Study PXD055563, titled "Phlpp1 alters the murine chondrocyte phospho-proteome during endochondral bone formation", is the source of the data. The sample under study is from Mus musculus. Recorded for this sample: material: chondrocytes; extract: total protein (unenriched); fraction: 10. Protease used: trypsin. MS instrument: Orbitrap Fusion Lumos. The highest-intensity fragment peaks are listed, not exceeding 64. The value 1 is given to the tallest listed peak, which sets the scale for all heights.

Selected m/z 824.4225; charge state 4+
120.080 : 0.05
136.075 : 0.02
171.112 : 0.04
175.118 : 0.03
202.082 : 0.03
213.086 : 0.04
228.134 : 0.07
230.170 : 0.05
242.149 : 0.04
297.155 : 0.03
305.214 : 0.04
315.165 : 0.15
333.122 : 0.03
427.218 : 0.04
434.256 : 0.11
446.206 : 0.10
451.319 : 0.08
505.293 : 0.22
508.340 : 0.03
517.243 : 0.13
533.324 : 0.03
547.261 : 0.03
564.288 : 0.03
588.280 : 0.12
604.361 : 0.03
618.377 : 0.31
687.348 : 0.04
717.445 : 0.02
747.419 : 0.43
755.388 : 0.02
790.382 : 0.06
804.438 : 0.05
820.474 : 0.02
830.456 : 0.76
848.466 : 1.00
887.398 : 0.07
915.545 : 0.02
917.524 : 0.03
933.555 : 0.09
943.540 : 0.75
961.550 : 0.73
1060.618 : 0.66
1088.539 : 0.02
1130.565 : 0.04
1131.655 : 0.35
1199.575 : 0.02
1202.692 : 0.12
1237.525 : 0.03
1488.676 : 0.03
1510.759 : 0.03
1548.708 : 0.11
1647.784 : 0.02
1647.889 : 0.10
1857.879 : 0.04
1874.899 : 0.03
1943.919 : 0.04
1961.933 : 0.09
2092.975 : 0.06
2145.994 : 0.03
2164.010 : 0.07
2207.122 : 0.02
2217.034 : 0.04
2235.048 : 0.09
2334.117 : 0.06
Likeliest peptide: [TMTpro]-EAIETIVAAMSNLVPPVELANPENQFR with a calcium ion in place of two protons (+37.947 Da); the site is not settled
Probability correct: 90%
From protein: Guanine nucleotide-binding protein G(s) subunit alpha isoforms XLas (Gnas, Q6R0H7) | Protein positions: 840-866 | Protein's organism: Mus musculus | Neutral mass: 3293.661 Da
What each peak is:
120.080 imm F
171.112 int(VA)
175.118 y(1)
202.082 int(SN)
228.134 int(NL)
242.149 int(VAA)
297.155 int(SNL-H2O)
305.214 tag ion
315.165 int(SNL)
333.122 int(MSN)
434.256 b(1)
446.206 int(MSNL)
505.293 b(2)
547.261 y(4)-NH3
564.288 y(4)
618.377 b(3)
747.419 b(4)
790.382 y(6)
820.474 a(5)
830.456 b(5)-H2O
848.466 b(5)
887.398 y(7)-NH3
933.555 a(6)
943.540 b(6)-H2O
961.550 b(6)
1060.618 b(7)
1088.539 y(9)
1131.655 b(8)
1202.692 b(9)
1237.525 y(10)-H2O
1548.708 y(13)
1647.784 y(14)
1647.889 b(13)
1857.879 y(16)-NH3
1874.899 y(16)
1943.919 y(17)-H2O
1961.933 y(17)
2092.975 y(18)
2145.994 y(19)-H2O
2164.010 y(19)
2207.122 b(18)
2217.034 y(20)-H2O
2235.048 y(20)
2334.117 y(21)